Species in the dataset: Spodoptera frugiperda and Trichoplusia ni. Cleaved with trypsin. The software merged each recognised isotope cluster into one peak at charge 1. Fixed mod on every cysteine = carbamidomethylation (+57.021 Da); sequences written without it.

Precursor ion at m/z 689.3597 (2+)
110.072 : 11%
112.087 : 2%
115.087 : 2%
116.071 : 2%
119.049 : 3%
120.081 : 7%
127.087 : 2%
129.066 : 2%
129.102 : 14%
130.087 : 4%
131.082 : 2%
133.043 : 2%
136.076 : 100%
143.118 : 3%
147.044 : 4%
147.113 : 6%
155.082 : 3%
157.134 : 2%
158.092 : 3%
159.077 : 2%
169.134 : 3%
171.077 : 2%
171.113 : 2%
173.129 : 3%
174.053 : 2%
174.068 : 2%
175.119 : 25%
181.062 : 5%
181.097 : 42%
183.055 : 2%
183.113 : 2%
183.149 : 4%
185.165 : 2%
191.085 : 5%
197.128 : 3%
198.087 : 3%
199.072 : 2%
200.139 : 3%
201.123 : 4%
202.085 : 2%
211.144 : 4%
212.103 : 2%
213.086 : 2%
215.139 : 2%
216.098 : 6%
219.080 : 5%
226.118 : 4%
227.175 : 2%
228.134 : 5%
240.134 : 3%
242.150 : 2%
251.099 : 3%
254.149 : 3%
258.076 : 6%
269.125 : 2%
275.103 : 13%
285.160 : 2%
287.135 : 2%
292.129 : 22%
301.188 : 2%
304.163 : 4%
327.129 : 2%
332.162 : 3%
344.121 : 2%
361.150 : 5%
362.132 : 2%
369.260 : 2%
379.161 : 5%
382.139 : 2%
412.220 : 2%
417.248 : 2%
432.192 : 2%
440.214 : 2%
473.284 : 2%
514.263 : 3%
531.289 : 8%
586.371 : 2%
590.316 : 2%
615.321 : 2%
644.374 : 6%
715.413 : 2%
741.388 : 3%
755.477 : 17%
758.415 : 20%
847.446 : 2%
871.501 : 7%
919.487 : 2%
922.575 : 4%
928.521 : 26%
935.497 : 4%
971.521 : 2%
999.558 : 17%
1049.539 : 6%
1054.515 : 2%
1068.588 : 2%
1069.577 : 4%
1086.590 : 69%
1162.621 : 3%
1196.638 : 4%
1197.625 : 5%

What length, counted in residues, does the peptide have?
It contains 12 residues.

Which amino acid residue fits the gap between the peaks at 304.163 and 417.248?
The two peaks differ by 113.085; this matches leucine or isoleucine (L/I), residue mass 113.084.

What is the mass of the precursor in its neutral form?
The expression (m/z − 1.00728) × 2 evaluates to 1376.705 Da.

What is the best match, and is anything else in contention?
{"YQSAGININLER": "confident"}

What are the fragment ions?
136.076 → imm. Y
1086.590 → y10
928.521 → y8
175.119 → y1
292.129 → b2
758.415 → y6
999.558 → y9
275.103 → b2-NH3
531.289 → y4
871.501 → y7
644.374 → y5
216.098 → internal QS
1197.625 → y11-NH3
361.150 → b3-H2O
228.134 → internal IN
379.161 → b3
1196.638 → y11-H2O
304.163 → y2
143.118 → internal GI-CO
741.388 → y6-NH3
158.092 → y1-NH3
198.087 → internal QS-H2O
514.263 → y4-NH3
200.139 → internal IN-CO
417.248 → y3
287.135 → y2-NH3
171.113 → internal GI
362.132 → b3-NH3
242.150 → internal AGI
159.077 → internal SA
112.087 → imm. R-NH3
432.192 → b4-H2O
129.066 → internal AG
1068.588 → y10-H2O
131.082 → internal SA-CO

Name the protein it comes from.
SFRICE_019971 (SFRICE_019971, A0A2H1VFN3, Spodoptera frugiperda), residues 297 to 308 (not unique: other genes encoding it, 1).

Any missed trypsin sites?
None present.